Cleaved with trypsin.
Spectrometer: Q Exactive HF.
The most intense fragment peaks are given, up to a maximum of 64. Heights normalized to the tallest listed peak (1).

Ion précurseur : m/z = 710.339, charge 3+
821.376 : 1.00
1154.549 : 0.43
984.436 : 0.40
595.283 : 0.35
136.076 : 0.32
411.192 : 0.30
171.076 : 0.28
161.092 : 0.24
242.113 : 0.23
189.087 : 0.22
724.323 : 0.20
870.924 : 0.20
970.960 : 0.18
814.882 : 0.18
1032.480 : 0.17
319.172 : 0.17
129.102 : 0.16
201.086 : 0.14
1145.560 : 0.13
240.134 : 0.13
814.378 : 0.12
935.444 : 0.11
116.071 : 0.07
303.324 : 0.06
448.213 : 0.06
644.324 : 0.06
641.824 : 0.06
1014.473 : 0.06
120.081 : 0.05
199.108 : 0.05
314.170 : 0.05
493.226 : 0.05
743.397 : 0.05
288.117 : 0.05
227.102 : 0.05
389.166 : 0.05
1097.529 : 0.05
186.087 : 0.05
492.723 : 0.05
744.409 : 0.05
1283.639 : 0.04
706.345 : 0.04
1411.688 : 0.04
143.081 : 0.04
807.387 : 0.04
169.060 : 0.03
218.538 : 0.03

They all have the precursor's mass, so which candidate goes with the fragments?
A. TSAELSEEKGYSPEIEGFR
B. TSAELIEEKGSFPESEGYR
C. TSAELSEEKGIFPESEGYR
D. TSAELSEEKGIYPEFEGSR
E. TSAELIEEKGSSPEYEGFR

Selected: D, TSAELSEEKGIYPEFEGSR.

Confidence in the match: confident
Matched peaks: 120.081 imm(F), 136.076 imm(Y), 161.092 a2, 171.076 b2-H2O, 189.087 b2, 199.108 internal PE-CO, 201.086 internal AE, 227.102 internal PE, 242.113 b3-H2O, 288.117 internal SAE, 314.170 internal AEL, 319.172 y3, 389.166 b4, 411.192 y7^2, 448.213 y4, 492.723 y8^2, 493.226 y8^2 isotope, 595.283 y5, 641.824 y11^2, 706.345 y12^2, 724.323 y6, 814.378 y14^2, 814.882 y14^2 isotope, 821.376 y7, 870.924 y15^2, 935.444 y16^2, 970.960 y17^2, 984.436 y8, 1014.473 y18^2, 1032.480 b10, 1097.529 y9, 1145.560 b11, 1154.549 y10, 1411.688 y12